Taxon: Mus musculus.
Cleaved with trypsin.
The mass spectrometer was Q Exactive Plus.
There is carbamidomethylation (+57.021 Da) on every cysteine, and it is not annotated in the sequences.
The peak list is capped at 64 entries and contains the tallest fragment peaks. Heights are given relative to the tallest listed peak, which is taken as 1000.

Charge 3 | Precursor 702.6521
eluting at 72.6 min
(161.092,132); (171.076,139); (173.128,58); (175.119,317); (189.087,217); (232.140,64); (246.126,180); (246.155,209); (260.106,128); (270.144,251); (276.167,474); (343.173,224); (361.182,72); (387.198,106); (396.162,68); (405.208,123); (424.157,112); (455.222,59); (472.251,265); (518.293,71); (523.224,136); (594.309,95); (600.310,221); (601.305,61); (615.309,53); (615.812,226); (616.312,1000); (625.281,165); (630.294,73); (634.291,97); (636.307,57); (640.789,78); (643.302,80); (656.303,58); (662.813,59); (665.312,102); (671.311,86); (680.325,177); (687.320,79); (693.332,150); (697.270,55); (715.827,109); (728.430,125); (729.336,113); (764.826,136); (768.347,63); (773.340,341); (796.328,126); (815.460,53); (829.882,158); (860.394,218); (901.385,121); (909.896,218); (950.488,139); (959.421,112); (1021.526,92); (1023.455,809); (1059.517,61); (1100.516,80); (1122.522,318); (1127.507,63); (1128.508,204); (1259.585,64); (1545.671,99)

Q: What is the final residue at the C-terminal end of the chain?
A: Arginine (R).

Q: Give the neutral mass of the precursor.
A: Using (m/z − 1.00728) × 3, the mass is 2104.934 Da.

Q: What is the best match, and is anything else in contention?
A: STVCIN(deam)GNHVYMEQPEAR - 0.99

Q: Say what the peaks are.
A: 1023.46: y8 | 773.34: y13 2+ | 1122.52: y9 | 175.12: y1 | 472.25: y4 | 270.14: b3-H2O | 600.31: y5 | 909.90: y15 2+ | 860.39: y7 | 189.09: b2 | 246.16: y2 | 829.88: y14 2+ | 171.08: b2-H2O | 764.83: y13-NH3 2+ | 523.22: int(VYME) | 161.09: a2 | 260.11: int(VC) | 901.39: y15-NH3 2+ | 424.16: int(N(deam)GNH) | 715.83: y12 2+ | 1545.67: y13 | 687.32: y11 2+ | 630.29: y10 2+ | 1259.59: y10 | 455.22: y4-NH3